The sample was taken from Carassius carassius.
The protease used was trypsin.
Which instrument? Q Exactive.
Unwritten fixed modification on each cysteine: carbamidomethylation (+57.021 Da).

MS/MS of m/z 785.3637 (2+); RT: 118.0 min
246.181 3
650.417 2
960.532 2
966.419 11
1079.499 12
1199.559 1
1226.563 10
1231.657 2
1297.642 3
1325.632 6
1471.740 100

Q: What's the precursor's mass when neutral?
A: 1568.713 Da = 2 × (m/z − 1.00728).

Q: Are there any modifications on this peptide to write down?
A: Yes, acetylation on the N-terminus and phosphorylation on S1.

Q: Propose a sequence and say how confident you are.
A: [+42.0106]-S[+79.9663]EDRPEVELFVK
Probability: 99%

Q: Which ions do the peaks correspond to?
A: 246.18 is y2+, 960.53 is y8+, 966.42 is b8-H3PO4+, 1079.50 is b9-H3PO4+, 1226.56 is b10-H3PO4+, 1231.66 is y10+, 1325.63 is b11-H3PO4+

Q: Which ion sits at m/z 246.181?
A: m/z 246.181 corresponds to y2+, i.e. the last 2 residues (VK), charge 1+.

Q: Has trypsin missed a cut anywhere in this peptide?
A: The peptide contains none.

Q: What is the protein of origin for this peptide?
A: Chloride intracellular channel protein (LOC113119120, A0A6P6RF94, Carassius auratus), residues 2 to 13.